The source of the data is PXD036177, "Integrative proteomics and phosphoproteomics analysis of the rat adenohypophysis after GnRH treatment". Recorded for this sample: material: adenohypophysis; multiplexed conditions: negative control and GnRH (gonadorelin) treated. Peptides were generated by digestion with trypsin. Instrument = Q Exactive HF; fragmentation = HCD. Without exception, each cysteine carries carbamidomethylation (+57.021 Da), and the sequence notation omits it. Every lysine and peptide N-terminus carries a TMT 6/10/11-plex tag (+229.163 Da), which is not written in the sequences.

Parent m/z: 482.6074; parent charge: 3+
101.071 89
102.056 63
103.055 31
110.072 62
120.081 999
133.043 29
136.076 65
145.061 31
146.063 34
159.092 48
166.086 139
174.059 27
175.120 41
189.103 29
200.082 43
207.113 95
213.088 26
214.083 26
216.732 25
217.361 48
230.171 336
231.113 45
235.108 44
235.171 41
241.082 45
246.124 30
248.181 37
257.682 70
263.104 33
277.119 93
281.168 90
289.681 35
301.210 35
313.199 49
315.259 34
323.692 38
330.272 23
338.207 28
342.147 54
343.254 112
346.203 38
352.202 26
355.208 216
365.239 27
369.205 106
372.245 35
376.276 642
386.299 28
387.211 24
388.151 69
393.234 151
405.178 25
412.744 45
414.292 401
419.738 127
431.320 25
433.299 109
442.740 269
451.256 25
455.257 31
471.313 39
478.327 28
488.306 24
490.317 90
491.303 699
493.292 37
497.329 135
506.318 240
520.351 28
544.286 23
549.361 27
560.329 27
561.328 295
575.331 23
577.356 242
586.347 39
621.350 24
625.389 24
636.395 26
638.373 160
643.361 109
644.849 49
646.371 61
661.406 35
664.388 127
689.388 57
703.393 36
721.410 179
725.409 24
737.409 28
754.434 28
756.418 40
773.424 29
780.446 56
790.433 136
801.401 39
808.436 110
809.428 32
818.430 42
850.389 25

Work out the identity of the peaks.
* 120.081 = imm(F)
* 491.303 = y2
* 376.276 = y1
* 230.171 = tag ion
* 577.356 = b3
* 506.318 = b2
* 721.410 = b5
* 638.373 = y3
* 393.234 = b1
* 790.433 = b6-H2O
* 664.388 = b4
* 808.436 = b6
* 207.113 = internal-SF-CO
* 136.076 = imm(Y)
* 646.371 = b4-H2O
* 780.446 = a6
* 235.108 = internal-SF
* 703.393 = b5-H2O
* 263.104 = internal-FD
* 145.061 = internal-SG
* 478.327 = a2
* 549.361 = a3
* 365.239 = a1
* 636.395 = a4
* 725.409 = y4
* 621.350 = y3-NH3
* 488.306 = b2-H2O

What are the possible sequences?
YLASGSFDK - high